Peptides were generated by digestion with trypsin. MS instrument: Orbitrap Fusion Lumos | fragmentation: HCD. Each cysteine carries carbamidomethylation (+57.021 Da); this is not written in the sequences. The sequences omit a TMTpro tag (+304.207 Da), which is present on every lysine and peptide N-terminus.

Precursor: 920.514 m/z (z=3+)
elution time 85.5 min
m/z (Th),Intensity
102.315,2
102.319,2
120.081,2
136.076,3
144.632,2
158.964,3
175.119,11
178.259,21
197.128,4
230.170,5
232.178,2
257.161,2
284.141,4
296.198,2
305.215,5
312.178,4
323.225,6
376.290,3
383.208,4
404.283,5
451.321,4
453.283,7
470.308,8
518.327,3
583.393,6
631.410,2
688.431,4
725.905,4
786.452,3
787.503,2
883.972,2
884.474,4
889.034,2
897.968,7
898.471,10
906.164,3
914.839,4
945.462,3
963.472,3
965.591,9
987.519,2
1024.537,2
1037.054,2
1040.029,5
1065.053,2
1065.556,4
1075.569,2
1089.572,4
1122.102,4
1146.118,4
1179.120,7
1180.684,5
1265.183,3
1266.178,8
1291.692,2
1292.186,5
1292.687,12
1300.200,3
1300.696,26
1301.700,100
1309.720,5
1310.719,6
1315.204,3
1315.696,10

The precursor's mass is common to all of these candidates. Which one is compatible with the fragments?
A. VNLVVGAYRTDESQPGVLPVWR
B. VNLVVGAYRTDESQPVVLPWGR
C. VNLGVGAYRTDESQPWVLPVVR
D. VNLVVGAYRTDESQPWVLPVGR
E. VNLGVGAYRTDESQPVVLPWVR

C.

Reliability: 99%
Peak identities: immonium Y at 136.076, y1+ at 175.119, y2-NH3+ at 257.161, int(PVV) at 296.198, tag ion at 305.215, a1+ at 376.290, int(PWV) at 383.208, b1+ at 404.283, y4-NH3+ at 453.283, y4+ at 470.308, b2+ at 518.327, y5+ at 583.393, b3+ at 631.410, b4+ at 688.431, b11++ at 725.905, b5+ at 787.503, b14++ at 897.968, b14++ isotope at 898.471, parent-NH3+++ at 914.839, y8+ at 965.591, y19++ at 1065.053, y19++ isotope at 1065.556, y10+ at 1180.684, y11+ at 1309.720, y11+ isotope at 1310.719